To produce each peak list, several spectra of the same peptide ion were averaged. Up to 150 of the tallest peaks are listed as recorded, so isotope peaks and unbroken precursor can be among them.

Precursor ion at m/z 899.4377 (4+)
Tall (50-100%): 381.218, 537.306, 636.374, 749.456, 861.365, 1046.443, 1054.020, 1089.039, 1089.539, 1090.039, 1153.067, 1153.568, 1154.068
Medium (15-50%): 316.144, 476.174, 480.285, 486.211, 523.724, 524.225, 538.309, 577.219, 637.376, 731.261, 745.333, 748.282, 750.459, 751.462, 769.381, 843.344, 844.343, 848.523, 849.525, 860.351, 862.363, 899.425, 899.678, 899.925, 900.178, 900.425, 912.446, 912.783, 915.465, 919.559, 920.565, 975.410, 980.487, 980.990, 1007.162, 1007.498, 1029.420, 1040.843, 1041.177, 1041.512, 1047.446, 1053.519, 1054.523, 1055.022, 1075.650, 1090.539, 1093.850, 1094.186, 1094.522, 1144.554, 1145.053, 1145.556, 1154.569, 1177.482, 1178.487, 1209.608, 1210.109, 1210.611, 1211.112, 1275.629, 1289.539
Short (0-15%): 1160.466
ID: SVEC(+57.02)TGNINAMIQAFEC(+57.02)VHDGWGVAVLVGVPHK [secure, 99%]
Formula: C157H244N44O47S3 | Theoretical neutral mass: 3593.7218 Da | Source protein: Alcohol dehydrogenase 1 (ADH1, P00333) | Species: Zea mays | Order not fixed by the main ion series: S1-E3, G6-N7, F15-E16, C17-W22, G23-V24, P31-K33
Fragment assignments: y(6) (636.374) | y(7) (749.456) | y(5) (537.306) | y(21)^2 M+1 (1153.568) | y(3) (381.218) | y(20)^2 M+1 (1089.539) | y(21)^2 (1153.067) | y(21)^2 M+2 (1154.068) | y(19)^2 M+1 (1054.020) | y(20)^2 M+2 (1090.039) | b(8) (861.365) | y(20)^2 (1089.039) | b(10) (1046.443) | y(9) (919.559) | y(7) M+1 (750.459) | y(19)^2 (1053.519) | y(8) (848.523) | y(6) M+1 (637.376) | y(22)^2 M+1 (1210.109) | y(19)^2 M+2 (1054.523) | y(5) M+1 (538.309) | y(22)^2 M+2 (1210.611) | p^4 M+2 (899.925) | y(21)^2 M+3 (1154.569) | b(8) M+1 (862.363) | y(22)^2 (1209.608) | y(30)^3 M+2 (1094.522) | b(11) (1177.482) | b(7) (748.282) | b(10) M+1 (1047.446) | y(9) M+1 (920.565) | p^4 (899.425) | b(8)-NH3 (844.343) | p^4 M+3 (900.178) | b(3) (316.144) | y(19)^2 M+3 (1055.022) | y(20)^2 M+3 (1090.539) | y(8) M+1 (849.525) | y(30)^3 M+1 (1094.186) | y(21)-NH3^2 M+1 (1145.053) | y(21)-NH3^2 (1144.554) | b(9) (975.410) | p^4 M+1 (899.678) | b(4) (476.174) | y(22)^2 M+3 (1211.112) | b(5) (577.219) | b(11) M+1 (1178.487) | b(7)-NH3 (731.261) | y(21)-NH3^2 M+2 (1145.556) | y(17)^2 (915.465) | b(10)-NH3 (1029.420) | y(11) (1075.650) | y(7) M+2 (751.462) | y(30)^3 (1093.850) | y(4) (480.285)

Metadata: Sample origin: Zea mays. Which fragmentation method? CID.